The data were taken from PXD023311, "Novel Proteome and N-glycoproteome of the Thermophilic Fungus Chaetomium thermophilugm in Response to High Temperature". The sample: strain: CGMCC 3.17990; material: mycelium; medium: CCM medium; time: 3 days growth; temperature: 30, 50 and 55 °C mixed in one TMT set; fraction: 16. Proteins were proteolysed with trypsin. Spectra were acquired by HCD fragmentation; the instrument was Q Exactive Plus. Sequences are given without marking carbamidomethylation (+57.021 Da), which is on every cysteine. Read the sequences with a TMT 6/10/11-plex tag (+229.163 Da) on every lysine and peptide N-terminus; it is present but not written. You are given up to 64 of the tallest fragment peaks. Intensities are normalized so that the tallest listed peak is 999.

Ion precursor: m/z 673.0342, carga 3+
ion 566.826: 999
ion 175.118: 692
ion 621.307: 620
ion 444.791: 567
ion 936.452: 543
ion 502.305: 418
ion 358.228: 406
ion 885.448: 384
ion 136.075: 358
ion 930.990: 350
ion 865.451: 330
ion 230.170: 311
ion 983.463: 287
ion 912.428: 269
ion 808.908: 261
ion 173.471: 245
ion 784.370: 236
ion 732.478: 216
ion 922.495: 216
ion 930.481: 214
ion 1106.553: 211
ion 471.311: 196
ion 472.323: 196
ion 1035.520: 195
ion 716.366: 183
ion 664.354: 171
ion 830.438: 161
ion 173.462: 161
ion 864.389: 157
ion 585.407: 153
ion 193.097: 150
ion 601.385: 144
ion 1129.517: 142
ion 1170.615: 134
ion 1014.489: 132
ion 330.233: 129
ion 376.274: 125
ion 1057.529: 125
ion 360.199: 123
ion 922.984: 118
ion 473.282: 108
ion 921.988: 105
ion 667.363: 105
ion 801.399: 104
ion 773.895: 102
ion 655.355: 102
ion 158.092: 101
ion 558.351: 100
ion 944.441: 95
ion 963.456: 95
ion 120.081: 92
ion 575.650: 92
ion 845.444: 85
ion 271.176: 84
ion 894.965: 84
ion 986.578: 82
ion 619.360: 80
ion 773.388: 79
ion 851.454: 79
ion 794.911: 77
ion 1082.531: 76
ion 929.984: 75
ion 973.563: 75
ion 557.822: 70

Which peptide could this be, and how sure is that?
QISDPDEDRFLALLR
Match probability: 0.99

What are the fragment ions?
120.08	F immonium
158.09	y1-17
175.12	y1
230.17	cleaved tag
271.18	y2-17
330.23	a1
358.23	b1
444.79	y7(2+)
471.31	b2
472.32	y4
502.31	y8(2+)
557.82	y9-18(2+)
566.83	y9(2+)
585.41	y5
655.36	b4-18
664.35	y11-17(2+)
667.36	p-17(3+)
732.48	y6
773.39	b11(2+)
773.90	y13(2+)
808.91	b12(2+)
830.44	y14(2+)
865.45	b13(2+)
885.45	b6
921.99	b14(2+)
922.50	b14(2+) M+1
986.58	y8-17
1014.49	b7
1129.52	b8